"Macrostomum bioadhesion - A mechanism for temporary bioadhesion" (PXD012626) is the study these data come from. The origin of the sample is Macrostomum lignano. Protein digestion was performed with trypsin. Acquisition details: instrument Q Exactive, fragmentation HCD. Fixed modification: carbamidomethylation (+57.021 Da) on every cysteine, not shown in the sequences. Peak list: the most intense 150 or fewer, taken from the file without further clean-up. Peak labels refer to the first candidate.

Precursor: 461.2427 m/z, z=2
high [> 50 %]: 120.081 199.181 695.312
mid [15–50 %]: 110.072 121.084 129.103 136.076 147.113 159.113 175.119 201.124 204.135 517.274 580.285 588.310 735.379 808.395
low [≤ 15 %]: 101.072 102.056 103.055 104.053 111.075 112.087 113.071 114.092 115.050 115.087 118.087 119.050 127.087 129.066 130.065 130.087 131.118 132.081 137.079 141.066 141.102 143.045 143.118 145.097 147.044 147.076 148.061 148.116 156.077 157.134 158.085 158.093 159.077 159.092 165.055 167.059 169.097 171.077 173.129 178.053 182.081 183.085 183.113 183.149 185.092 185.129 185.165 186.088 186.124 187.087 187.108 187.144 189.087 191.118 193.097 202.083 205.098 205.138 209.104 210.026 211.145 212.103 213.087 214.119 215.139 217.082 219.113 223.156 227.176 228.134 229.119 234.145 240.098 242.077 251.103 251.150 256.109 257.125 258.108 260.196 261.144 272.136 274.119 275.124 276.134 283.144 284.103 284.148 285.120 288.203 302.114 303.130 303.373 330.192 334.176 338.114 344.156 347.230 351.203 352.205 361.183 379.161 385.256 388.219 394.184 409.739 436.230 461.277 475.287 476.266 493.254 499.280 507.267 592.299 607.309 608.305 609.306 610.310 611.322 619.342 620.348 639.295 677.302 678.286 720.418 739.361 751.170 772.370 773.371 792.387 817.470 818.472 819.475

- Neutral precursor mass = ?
  Result 920.471 Da; calc: (m/z − 1.00728) × 2.

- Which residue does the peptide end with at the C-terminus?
  Arginine, R.

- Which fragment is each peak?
  y1 +R (175.119) | y3 +FN (436.230) | y4 +G (493.254) | y5 +S (580.285) | y6 +D (695.312) | y7 +L (808.395) | b2 +LL (227.176) | y1-NH3 (158.093) | y2-NH3 (272.136) | y6-H2O (677.302) | y6-NH3 (678.286) | a2 (199.181) | R-NH3 immonium (112.087) | F immonium (120.081) | F immonium M+1 (121.084)

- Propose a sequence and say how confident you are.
  LLDSGFNR - 99%